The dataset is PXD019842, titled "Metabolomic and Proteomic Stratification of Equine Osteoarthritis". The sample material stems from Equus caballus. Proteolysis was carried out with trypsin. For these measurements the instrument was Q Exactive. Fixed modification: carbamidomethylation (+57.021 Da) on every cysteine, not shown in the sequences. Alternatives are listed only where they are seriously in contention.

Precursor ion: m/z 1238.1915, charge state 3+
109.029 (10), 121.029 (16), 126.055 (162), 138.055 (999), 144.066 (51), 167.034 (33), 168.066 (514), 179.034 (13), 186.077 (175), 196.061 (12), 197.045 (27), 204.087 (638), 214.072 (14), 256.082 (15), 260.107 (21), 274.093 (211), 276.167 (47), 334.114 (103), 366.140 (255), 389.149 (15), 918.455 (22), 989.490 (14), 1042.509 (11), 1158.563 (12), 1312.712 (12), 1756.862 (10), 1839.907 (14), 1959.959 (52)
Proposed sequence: VCLDCPLLAPLNDTR plus an N-glycan near 1955 Da; its composition is open, taking the precursor as the M+1 isotope peak [high]
Explained peaks: 138.055 (oxonium HexNAc fragment), 144.066 (oxonium HexNAc fragment), 168.066 (oxonium HexNAc-2H2O), 186.077 (oxonium HexNAc-H2O), 204.087 (oxonium HexNAc), 260.107 (b2), 274.093 (oxonium NeuAc-H2O), 276.167 (y2), 366.140 (oxonium HexHexNAc), 389.149 (int(CLD)), 1042.509 (b9), 1756.862 (Y0), 1959.959 (Y1)